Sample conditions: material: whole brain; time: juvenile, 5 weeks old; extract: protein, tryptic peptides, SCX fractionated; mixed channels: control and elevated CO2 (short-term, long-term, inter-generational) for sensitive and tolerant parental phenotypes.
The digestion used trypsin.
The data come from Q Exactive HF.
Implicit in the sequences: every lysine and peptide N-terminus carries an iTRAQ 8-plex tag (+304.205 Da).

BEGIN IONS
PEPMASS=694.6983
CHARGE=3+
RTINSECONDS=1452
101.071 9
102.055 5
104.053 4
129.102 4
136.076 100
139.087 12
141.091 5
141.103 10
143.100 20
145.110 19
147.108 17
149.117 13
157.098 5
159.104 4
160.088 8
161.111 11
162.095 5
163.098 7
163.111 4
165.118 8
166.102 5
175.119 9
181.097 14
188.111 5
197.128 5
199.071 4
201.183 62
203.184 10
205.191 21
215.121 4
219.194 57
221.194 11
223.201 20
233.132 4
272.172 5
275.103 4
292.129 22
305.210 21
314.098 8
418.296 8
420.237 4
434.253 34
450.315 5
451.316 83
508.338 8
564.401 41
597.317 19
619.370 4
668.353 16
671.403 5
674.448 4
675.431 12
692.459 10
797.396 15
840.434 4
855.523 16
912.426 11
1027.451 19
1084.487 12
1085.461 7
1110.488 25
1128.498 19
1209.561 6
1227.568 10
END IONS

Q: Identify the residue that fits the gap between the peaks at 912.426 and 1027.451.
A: The residue mass of aspartate (D) is 115.027, which matches the gap of 115.025.

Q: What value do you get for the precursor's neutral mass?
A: 2081.073 Da; that is (m/z − 1.00728) times 3.

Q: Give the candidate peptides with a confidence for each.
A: {"EYAEDDTVYQLK": 0.99}

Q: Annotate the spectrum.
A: imm(Q) = 101.071, imm(E) = 102.055, imm(Y) = 136.076, int. YQ = 292.129, cleaved tag = 305.210, b1 = 434.253, y1 = 451.316, y2 = 564.401, b2 = 597.317, b3 = 668.353, y3-H2O = 674.448, y3-NH3 = 675.431, y3 = 692.459, b4 = 797.396, y4 = 855.523, b5 = 912.426, b6 = 1027.451, b7-H2O = 1110.488, b7 = 1128.498, b8-H2O = 1209.561, b8 = 1227.568

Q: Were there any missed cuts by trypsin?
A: Zero.

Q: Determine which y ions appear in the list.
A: y1, y2, y3 and y4.